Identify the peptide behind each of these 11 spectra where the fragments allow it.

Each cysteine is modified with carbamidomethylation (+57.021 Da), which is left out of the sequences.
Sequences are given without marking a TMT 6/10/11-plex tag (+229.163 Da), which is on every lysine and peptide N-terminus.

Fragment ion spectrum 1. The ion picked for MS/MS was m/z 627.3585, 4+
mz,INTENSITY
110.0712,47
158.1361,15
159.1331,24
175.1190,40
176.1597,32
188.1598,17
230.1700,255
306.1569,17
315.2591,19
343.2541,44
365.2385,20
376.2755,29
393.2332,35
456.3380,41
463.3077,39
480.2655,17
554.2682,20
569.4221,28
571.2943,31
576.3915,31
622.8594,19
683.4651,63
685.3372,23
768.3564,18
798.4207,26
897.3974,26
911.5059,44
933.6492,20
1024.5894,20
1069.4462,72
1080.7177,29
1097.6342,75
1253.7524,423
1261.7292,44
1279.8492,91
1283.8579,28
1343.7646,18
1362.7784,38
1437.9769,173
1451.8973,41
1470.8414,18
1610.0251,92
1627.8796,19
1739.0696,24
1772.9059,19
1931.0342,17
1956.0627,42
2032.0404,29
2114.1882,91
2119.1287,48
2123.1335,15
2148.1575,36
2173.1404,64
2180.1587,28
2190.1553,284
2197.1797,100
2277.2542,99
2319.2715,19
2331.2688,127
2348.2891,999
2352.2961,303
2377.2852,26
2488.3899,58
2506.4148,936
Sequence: YSCQEGDKFKLSK (probable, 90%)
Cleavages seen: 10 of 12
Source protein: Protein S100-A2 (S100A2, P29034)
Protein's organism: Homo sapiens
Fragment annotation:
2506.4148  precursor
230.1700  cleaved tag
1437.9769  y6
1610.0251  y8
2114.1882  y12
1069.4462  b7
463.3077  y2
393.2332  b1
576.3915  y3
376.2755  y1
1080.7177  y5
897.3974  b5
1739.0696  y9
365.2385  a1
933.6492  y4
622.8594  precursor-H2O^4
768.3564  b4
1931.0342  b10
480.2655  b2

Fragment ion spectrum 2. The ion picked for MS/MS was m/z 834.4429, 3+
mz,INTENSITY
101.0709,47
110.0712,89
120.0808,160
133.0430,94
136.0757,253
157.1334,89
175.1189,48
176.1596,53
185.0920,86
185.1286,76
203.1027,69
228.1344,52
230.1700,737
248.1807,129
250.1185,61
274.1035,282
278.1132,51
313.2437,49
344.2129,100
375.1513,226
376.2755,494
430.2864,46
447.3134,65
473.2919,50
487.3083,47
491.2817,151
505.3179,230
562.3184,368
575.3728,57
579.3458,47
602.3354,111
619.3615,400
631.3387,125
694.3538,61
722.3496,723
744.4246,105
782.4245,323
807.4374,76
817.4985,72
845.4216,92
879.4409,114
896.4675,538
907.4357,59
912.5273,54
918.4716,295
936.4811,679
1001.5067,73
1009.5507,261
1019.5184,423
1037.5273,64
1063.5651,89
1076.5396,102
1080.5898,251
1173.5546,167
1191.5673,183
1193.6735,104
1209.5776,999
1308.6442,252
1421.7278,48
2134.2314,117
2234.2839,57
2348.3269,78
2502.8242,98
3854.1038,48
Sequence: NFACLTTGDVIAINYNEK (confident, 99%)
Cleavages seen: 15 of 17
Source protein: Ubiquitin recognition factor in ER-associated degradation protein 1 (UFD1, Q92890)
Protein's organism: Homo sapiens
Fragment annotation:
1209.5776  b9
230.1700  cleaved tag
722.3496  b4
936.4811  b6
896.4675  y5
376.2755  y1
1019.5184  b7-H2O
619.3615  y3
562.3184  b3
782.4245  y4
918.4716  b6-H2O
274.1035  TGD internal
1009.5507  y6
136.0757  imm. Y
1308.6442  b10
1080.5898  y7
505.3179  y2
375.1513  TTGD internal
1191.5673  b9-H2O
120.0808  imm. F
491.2817  b2
879.4409  y5-NH3
602.3354  y3-NH3
1193.6735  y8
1076.5396  b8-H2O
344.2129  b1
133.0430  imm. C(cam)
1063.5651  y7-NH3
157.1334  IA-CO internal
185.0920  TT-H2O internal
185.1286  IA internal
203.1027  TT internal
1037.5273  b7
694.3538  a4
250.1185  NY-CO internal
228.1344  IN internal
278.1132  NY internal
1421.7278  b11
487.3083  y2-H2O

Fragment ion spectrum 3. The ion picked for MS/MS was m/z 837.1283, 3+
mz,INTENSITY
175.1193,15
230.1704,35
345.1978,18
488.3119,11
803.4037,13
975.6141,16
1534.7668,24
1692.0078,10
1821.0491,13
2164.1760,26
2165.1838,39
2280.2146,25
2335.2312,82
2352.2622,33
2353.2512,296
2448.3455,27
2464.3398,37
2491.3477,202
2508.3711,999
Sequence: DSQEEEKTEALTSAKR (probable, 90%)
Cleavages seen: 6 of 15
Fragment annotation:
2165.1838  y15
230.1704  cleaved tag
1534.7668  b9
345.1978  b1
975.6141  y7
175.1193  y1
1821.0491  y12
803.4037  b10^2
488.3119  y7^2
1692.0078  y11

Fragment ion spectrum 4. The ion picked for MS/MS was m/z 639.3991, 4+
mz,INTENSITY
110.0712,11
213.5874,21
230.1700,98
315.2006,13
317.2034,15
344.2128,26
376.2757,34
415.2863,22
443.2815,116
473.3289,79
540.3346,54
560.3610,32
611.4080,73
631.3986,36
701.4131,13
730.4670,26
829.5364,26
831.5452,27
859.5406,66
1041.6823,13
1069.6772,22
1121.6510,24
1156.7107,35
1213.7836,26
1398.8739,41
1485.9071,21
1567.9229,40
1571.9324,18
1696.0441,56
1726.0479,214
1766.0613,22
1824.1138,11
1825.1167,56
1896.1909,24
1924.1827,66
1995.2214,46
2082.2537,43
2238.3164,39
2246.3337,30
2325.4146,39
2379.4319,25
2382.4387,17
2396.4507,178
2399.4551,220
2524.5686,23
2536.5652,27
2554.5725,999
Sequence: SNAKPLSPKDVVASPK (confident, 99%)
Cleavages seen: 10 of 15
Source protein: Beta/gamma crystallin domain-containing protein 1 (CRYBG1, Q9Y4K1)
Protein's organism: Homo sapiens
Fragment annotation:
2554.5725  precursor
1726.0479  b10
230.1700  cleaved tag
473.3289  y2
859.5406  b4
1924.1827  b12
1825.1167  b11
1696.0441  y12
1995.2214  b13
2082.2537  b14
1398.8739  y9
631.3986  y4
1156.7107  b7
376.2757  y1
560.3610  y3
831.5452  a4
829.5364  y6
730.4670  y5
1896.1909  a12
1069.6772  b6
1485.9071  y10
317.2034  b1
1041.6823  a6

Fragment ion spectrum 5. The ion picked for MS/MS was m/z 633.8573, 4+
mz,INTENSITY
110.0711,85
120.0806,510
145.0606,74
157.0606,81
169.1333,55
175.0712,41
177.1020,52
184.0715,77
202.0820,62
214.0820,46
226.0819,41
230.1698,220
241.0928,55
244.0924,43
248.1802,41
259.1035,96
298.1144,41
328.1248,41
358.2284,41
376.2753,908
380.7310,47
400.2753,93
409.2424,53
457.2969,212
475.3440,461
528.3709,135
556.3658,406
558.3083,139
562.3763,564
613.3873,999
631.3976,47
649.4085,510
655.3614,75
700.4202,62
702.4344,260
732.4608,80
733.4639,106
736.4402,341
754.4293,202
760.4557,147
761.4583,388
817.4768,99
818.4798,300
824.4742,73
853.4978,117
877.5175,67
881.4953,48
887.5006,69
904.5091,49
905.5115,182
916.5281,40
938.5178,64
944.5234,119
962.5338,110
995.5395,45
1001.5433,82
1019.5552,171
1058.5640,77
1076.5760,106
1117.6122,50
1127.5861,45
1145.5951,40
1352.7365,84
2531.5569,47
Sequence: QAEPVVVLDPVSTHEPQTK (probable, 90%)
Cleavages seen: 8 of 18
Source protein: Shootin-1 (SHTN1, A0MZ66)
Protein's organism: Homo sapiens
Fragment annotation:
376.2753  y1
702.4344  y4
230.1698  cleaved tag
754.4293  b5
558.3083  b3
853.4978  b6
110.0711  imm. H
1352.7365  y10
655.3614  b4
358.2284  b1

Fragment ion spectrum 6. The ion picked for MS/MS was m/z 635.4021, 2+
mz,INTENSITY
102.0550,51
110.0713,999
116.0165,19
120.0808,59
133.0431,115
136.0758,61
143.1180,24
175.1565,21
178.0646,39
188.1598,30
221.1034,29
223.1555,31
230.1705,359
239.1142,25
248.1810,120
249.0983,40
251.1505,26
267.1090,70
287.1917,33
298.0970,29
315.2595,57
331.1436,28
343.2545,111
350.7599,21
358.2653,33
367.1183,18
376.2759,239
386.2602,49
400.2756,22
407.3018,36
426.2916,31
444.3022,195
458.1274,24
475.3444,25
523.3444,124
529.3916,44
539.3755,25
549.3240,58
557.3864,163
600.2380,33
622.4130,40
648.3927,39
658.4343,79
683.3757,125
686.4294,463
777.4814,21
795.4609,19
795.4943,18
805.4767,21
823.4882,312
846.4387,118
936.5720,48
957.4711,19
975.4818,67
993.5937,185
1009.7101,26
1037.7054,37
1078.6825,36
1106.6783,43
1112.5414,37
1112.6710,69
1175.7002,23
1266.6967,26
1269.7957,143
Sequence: GVYVFVK (probable, 90%)
Cleavages seen: 6 of 6
Source protein: MICOS complex subunit MIC27 (APOOL, Q6UXV4)
Protein's organism: Homo sapiens
Fragment annotation:
230.1705  cleaved tag
376.2759  y1
1269.7957  precursor
136.0758  imm. Y
120.0808  imm. F
549.3240  b3
386.2602  b2
622.4130  y3
648.3927  b4
287.1917  b1
358.2653  a2
475.3444  y2
795.4609  b5

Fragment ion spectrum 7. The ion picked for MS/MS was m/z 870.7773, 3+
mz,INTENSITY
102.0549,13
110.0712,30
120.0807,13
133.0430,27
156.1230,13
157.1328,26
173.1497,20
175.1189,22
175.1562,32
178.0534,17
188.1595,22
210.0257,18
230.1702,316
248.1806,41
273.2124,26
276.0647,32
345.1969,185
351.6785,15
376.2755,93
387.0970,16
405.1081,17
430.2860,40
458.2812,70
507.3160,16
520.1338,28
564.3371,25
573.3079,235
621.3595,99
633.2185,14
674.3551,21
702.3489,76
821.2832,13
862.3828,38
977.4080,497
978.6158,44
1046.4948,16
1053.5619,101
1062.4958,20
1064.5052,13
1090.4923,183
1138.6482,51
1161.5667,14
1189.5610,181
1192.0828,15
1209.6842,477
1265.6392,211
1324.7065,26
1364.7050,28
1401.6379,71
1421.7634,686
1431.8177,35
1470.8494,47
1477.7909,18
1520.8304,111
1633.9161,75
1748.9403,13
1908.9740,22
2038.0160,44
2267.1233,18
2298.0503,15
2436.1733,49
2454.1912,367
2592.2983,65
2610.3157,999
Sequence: DIDECDIVPDACKGGMK (confident, 99%)
Cleavages seen: 16 of 16
Source protein: EGF-containing fibulin-like extracellular matrix protein 1 (EFEMP1, Q12805)
Protein's organism: Homo sapiens
Fragment annotation:
2610.3157  precursor
1421.7634  y9
977.4080  b6
1209.6842  y7
230.1702  cleaved tag
573.3079  b3
345.1969  b1
1090.4923  b7
1189.5610  b8
1520.8304  y10
621.3595  y4
376.2755  y1
702.3489  b4
1633.9161  y11
1401.6379  b10
458.2812  b2
1138.6482  y6
978.6158  y5
2038.0160  y14
430.2860  a2
862.3828  b5
276.0647  CD internal
520.1338  DECD internal
133.0430  imm. C(cam)
1324.7065  y8
564.3371  y3
1908.9740  y13
674.3551  a4
1062.4958  a7
405.1081  DEC internal
387.0970  DEC-H2O internal
507.3160  y2
1161.5667  a8
1748.9403  y12
102.0549  imm. E

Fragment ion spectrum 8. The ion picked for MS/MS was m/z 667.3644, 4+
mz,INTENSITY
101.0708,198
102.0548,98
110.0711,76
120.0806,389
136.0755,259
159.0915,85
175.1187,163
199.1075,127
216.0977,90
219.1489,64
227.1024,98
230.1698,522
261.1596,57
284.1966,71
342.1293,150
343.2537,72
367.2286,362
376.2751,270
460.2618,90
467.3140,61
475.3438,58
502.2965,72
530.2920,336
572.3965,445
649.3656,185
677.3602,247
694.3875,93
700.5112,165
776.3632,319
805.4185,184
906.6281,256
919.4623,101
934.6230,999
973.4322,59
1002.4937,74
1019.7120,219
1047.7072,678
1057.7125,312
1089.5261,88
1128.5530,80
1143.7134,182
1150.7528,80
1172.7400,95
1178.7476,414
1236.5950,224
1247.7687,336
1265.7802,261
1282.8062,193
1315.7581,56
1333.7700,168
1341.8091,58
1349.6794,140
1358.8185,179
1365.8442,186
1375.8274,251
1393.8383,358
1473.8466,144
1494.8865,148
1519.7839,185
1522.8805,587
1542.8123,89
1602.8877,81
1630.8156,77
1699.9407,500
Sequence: LKGTVGEPTYDAEFQHFLR (probable, 90%)
Cleavages seen: 5 of 18
Source protein: Cytoplasmic dynein 1 heavy chain 1 (DYNC1H1, Q14204)
Protein's organism: Homo sapiens
Fragment annotation:
230.1698  cleaved tag
120.0806  imm. F
136.0755  imm. Y
101.0708  imm. Q
1143.7134  b7
700.5112  b2
175.1187  y1
102.0548  imm. E
1602.8877  b11-NH3
110.0711  imm. H
343.2537  b1
1341.8091  b9

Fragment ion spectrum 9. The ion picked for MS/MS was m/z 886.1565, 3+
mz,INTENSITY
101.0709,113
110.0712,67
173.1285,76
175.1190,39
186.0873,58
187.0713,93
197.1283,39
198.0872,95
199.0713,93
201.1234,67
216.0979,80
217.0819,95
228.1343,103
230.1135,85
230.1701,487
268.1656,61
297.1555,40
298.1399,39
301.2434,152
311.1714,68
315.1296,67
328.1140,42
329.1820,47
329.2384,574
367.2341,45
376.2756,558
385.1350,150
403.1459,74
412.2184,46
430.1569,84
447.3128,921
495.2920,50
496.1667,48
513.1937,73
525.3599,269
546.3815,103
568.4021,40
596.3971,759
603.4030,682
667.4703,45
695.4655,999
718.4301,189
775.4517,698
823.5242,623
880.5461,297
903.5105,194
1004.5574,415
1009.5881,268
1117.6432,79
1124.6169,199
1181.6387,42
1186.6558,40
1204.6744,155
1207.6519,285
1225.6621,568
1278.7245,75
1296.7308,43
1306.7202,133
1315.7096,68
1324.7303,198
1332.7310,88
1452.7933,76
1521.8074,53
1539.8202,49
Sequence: VPVAVQGEDTVQSLTQGDGVAK (confident, 99%)
Cleavages seen: 20 of 21
Source protein: Complement C3 (C3, P01024)
Protein's organism: Homo sapiens
Fragment annotation:
695.4655  b5
447.3128  y2
596.3971  b4
775.4517  y6
603.4030  y4
823.5242  b6
329.2384  b1
1225.6621  b10
376.2756  y1
230.1701  cleaved tag
1004.5574  y8
880.5461  b7
1207.6519  b10-H2O
525.3599  b3
1009.5881  b8
1124.6169  b9
1324.7303  b11
903.5105  y7
718.4301  y5
1204.6744  y10
301.2434  a1
1306.7202  b11-H2O
101.0709  imm. Q
228.1343  VQ internal
546.3815  y3
198.0872  QS-H2O internal
217.0819  DT internal
187.0713  GE internal
199.0713  DT-H2O internal
1332.7310  y11
230.1135  TQ internal
430.1569  QGED internal
216.0979  QS internal
1117.6432  y9
173.1285  TV-CO internal
1452.7933  b12
403.1459  GEDT internal
1315.7096  y11-NH3
311.1714  TVQ-H2O internal
315.1296  QGE internal
201.1234  TV internal
268.1656  PVA internal
186.0873  QG internal
1521.8074  b13-H2O
495.2920  PVAVQ internal
1539.8202  b13
329.1820  TVQ internal
367.2341  PVAV internal
667.4703  a5
1296.7308  a11
568.4021  a4
1186.6558  y10-H2O
197.1283  PV internal

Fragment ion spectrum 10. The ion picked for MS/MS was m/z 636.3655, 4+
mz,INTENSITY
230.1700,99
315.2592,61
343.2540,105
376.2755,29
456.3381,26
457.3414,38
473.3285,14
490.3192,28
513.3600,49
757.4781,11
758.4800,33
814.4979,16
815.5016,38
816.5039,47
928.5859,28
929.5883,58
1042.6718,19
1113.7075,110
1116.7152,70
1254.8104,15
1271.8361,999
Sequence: AQQELVPPQQQASPPQLPK (possible, 60%) or LIGRKFEDATVQSDM(ox)K as its M+1 isotope (unlikely, 10%)
Different peptides fit this precursor.
Fragment annotation for the first candidate:
230.1700  cleaved tag
376.2755  y1
473.3285  y2

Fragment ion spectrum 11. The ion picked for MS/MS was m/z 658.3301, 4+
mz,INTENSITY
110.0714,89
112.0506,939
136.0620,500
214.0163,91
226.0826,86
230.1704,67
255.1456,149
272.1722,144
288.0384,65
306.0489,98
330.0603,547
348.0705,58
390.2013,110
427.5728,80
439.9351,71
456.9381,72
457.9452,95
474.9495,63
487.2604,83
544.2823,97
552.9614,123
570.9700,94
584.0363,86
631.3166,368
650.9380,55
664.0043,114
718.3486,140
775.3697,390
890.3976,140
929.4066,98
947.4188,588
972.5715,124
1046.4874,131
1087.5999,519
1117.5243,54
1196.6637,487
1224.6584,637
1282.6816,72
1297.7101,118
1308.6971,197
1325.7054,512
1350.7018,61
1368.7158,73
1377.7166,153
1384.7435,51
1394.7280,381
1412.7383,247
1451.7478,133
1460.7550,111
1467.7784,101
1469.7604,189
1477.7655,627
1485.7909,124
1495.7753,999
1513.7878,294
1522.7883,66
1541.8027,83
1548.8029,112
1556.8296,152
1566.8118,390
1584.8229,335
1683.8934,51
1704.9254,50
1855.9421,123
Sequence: CPQKDHTSTAVGDGSSGSQPR (confident, 99%)
Cleavages seen: 15 of 20
Source protein: Exophilin-5 (EXPH5, Q8NEV8)
Protein's organism: Homo sapiens
Fragment annotation:
1495.7753  b9-H2O
1224.6584  b6
947.4188  y10
1087.5999  b5
1325.7054  b7
1196.6637  a6
775.3697  y8
1566.8118  b10-H2O
1394.7280  b8-H2O
631.3166  y6
1584.8229  b10
1513.7878  b9
1412.7383  b8
1556.8296  a10
255.1456  y2-NH3
272.1722  y2
718.3486  y7
890.3976  y9
1046.4874  y11
1485.7909  a9
972.5715  b4
1855.9421  b13
1297.7101  a7
390.2013  b1
929.4066  y10-H2O
544.2823  y5
110.0714  imm. H
230.1704  cleaved tag
1117.5243  y12
1384.7435  a8
1683.8934  b11

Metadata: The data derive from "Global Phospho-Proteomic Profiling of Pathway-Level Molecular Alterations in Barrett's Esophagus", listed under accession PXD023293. Origin (species): Homo sapiens. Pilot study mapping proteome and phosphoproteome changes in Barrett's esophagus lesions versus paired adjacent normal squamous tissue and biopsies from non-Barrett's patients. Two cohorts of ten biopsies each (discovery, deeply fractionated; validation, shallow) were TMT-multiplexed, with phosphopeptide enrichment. The peptides result from digestion with trypsin. MS instrument: Q Exactive HF-X. Multiply charged fragments may be listed at their singly charged m/z, since the data were charge-deconvoluted.